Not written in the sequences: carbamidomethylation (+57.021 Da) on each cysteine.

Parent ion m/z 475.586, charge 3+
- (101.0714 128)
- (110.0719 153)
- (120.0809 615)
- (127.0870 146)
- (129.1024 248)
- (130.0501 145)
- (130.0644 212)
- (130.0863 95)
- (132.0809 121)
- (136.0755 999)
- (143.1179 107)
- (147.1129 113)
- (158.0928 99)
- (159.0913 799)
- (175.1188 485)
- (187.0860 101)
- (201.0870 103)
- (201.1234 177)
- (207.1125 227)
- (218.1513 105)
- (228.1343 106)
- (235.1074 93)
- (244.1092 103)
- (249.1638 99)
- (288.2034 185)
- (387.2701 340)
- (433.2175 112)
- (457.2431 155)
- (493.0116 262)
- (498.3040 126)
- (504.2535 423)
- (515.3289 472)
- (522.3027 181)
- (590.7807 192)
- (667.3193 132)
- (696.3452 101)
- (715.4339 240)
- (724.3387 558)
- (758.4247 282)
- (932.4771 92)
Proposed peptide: RFEAYGWQVIR
Probability: 0.99
Monoisotopic mass: 1423.7361 Da
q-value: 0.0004
Neutral mass: 1423.736 Da
Order taken from the database: R1-E3
Peak assignments: 175.1188 y1+, 288.2034 y2+, 387.2701 y3+, 515.3289 y4+, 758.4247 y6+, 433.2175 b3+, 504.2535 b4+, 667.3193 b5+, 724.3387 b6+, 158.0928 y1-NH3+, 498.3040 y4-NH3+, 696.3452 a6+, 201.0870 int. EA, 207.1125 int. AY-CO, 228.1343 int. QV, 235.1074 int. AY, 244.1092 int. GW, 101.0714 immonium Q, 120.0809 immonium F, 136.0755 immonium Y, 159.0913 immonium W

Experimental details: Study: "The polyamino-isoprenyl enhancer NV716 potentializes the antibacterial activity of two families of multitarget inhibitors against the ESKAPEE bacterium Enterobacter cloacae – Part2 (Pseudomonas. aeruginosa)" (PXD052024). Source organism: Pseudomonas aeruginosa BWHPSA046. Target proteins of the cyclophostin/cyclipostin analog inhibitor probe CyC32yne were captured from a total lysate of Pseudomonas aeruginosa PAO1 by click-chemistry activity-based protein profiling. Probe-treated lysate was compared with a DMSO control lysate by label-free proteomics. Experimental condition: strain: PAO1; material: total cell lysate; extract: streptavidin enrichment of desthiobiotin-clicked proteins. The proteins were cleaved with trypsin. Tandem mass spectra were obtained on Q Exactive Plus. These are deconvoluted peaks, so an ion of higher charge, the precursor included, can appear at its 1+ m/z.